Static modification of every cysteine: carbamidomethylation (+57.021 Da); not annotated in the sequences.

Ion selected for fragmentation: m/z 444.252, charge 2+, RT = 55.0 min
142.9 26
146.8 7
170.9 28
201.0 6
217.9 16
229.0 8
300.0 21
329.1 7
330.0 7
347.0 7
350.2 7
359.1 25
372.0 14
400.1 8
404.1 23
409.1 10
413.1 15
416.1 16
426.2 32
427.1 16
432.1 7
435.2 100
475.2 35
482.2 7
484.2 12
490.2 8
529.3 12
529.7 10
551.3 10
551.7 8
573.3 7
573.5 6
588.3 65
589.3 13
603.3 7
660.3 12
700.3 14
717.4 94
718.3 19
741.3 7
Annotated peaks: y1 +K = 146.8, y2 +A = 217.9, y3 +W = 404.1, y4 +A = 475.2, y5 +I = 588.3, y6 +E = 717.4, y6++ = 359.1, y7++ +L = 416.1, b2 +GL = 170.9, b3 +E = 300.0, b4 +I = 413.1, b5 +A = 484.2, b7 +WA = 741.3, y2-NH3 = 201.0, y6-NH3 = 700.3, y6-H2O++ = 350.2, a2 = 142.9, precursor-H2O++ = 435.2, y5 isotope = 589.3, y6 isotope = 718.3
Best hit: GLEIAWAK
Assignment confidence: 0.50
Could also be: GIEIAWAK 0.50
Mass alone cannot separate the I and L versions.
Precursor neutral mass: 886.489 Da

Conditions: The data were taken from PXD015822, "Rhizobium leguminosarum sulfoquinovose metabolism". Source organism: Rhizobium cf. leguminosarum. Recorded for this sample: material: whole cell lysate; treatment: sulfoquinovose. Proteins were subjected to digestion with trypsin. Peptides were fragmented with CID and the spectra were recorded on LTQ Orbitrap Elite. MS2 resolution: low (0.5 m/z tolerance).